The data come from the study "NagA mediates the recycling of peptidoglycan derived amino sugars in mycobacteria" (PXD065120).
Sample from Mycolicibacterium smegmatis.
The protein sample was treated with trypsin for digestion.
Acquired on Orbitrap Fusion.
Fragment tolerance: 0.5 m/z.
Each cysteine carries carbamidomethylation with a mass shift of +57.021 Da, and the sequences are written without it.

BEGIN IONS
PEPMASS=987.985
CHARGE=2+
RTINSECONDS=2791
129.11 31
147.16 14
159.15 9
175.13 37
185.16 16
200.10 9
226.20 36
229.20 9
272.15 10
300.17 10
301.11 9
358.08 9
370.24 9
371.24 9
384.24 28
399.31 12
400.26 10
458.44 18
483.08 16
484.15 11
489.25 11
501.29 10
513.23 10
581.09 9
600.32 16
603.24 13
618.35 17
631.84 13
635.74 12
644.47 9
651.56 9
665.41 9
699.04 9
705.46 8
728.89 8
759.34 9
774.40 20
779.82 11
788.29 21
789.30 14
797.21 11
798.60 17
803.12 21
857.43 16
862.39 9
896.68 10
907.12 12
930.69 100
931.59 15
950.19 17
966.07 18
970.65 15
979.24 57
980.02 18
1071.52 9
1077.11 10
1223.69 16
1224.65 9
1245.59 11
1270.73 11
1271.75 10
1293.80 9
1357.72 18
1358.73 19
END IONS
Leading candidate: DGQTVVLGTTNDREWQR
Confidence: 99%
Modified residues: none; Bonds covered: 9 of 16; Observed mass: 1973.955 Da
Marked peaks: 175.13 is y(1); 489.25 is y(3); 618.35 is y(4); 774.40 is y(5); 631.84 is y(10)(2+); 930.69 is y(16)(2+); 301.11 is b(3); 501.29 is b(5); 600.32 is b(6); 1357.72 is b(13); 1245.59 is y(10)-NH3; 384.24 is b(4)-H2O; 979.24 is precursor-H2O(2+); 159.15 is immonium W